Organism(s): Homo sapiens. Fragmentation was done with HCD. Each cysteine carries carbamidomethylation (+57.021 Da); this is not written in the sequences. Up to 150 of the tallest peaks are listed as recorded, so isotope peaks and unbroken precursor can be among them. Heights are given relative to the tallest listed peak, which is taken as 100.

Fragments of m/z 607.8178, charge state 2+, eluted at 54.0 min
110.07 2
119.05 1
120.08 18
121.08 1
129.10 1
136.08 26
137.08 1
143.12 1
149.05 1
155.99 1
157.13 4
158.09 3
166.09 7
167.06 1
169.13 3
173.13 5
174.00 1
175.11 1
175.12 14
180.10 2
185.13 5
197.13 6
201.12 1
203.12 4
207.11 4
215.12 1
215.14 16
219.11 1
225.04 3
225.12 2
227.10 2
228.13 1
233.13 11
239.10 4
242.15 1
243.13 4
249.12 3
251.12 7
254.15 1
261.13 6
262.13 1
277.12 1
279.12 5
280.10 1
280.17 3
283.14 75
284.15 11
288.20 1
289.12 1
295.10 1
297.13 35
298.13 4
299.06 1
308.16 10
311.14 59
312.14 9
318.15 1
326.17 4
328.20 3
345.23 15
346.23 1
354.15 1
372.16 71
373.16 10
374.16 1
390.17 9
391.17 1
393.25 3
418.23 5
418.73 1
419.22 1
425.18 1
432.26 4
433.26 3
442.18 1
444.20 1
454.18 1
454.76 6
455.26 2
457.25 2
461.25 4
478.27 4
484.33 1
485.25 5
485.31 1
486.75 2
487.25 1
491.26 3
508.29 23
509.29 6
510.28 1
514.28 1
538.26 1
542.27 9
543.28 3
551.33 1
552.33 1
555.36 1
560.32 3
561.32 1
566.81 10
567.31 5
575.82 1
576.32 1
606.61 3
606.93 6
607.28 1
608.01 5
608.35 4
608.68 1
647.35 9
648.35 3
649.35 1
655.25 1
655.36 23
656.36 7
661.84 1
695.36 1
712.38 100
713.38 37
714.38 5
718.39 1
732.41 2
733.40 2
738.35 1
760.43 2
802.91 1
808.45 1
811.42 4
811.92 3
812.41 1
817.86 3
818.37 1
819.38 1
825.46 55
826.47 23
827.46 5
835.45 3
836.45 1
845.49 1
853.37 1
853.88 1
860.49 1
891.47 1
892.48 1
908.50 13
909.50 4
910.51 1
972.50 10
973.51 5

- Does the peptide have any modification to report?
  Yes, the peptide carries oxidation on M3.

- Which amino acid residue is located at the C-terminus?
  The residue is arginine (R).

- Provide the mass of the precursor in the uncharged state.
  Mass (neutral) 1213.621 Da, computed as (m/z − 1.00728) × 2.

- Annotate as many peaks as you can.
  - y(1), 175.12
- y(2), 288.20
- y(3), 345.23
- y(4), 508.29
- y(5), 655.36
- y(6), 712.38
- y(7), 825.46
- y(8), 972.50
- y(8)(2+), 486.75
- b(2), 243.13
- b(3), 390.17
- y(1)-NH3, 158.09
- y(3)-NH3, 328.20
- y(4)-NH3, 491.26
- y(6)-NH3, 695.36
- y(8)-CH4SO, 908.50
- y(8)-CH4SO(2+), 454.76
- b(2)-H2O, 225.12
- b(3)-CH4SO, 326.17
- b(3)-H2O, 372.16
- b(4)-H2O, 485.25
- b(5)-H2O, 542.27
- a(2), 215.14
- p-CH4SO(2+), 575.82
- internal-LM[Oxidation]-CO, 233.13
- internal-LM[Oxidation], 261.13
- internal-FY-CO, 283.14
- internal-FY, 311.14
- internal-M[Oxidation]LG, 318.15
- internal-GFYG, 425.18
- F immonium, 120.08
- Y immonium, 136.08
- F immonium iso1, 121.08
- Y immonium iso1, 137.08
- internal-LM[Oxidation] iso1, 262.13
- internal-FY-CO iso1, 284.15
- internal-FY iso1, 312.14
- y(3) iso1, 346.23
- b(3)-H2O iso1, 373.16
- b(3) iso1, 391.17
- y(8)-CH4SO(2+) iso1, 455.26
- y(8)(2+) iso1, 487.25
- y(4) iso1, 509.29
- p-CH4SO(2+) iso1, 576.32
- y(5) iso1, 656.36
- y(6) iso1, 713.38
- y(6) iso2, 714.38
- y(7) iso1, 826.47
- y(7) iso2, 827.46
- y(8)-CH4SO iso1, 909.50
- y(8)-CH4SO iso2, 910.51
- y(8) iso1, 973.51

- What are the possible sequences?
  ELM[Oxidation]LGFYGIR
How sure: 0.99

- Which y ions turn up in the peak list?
  y1, y2, y3, y4, y5, y6, y7 and y8.

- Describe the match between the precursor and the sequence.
  The computed m/z is 607.8155; the error is therefore +3.7 ppm.

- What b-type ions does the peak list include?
  b2 and b3.

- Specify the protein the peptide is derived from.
  Opioid growth factor receptor (OGFR, Q9NZT2), residues 172 to 181.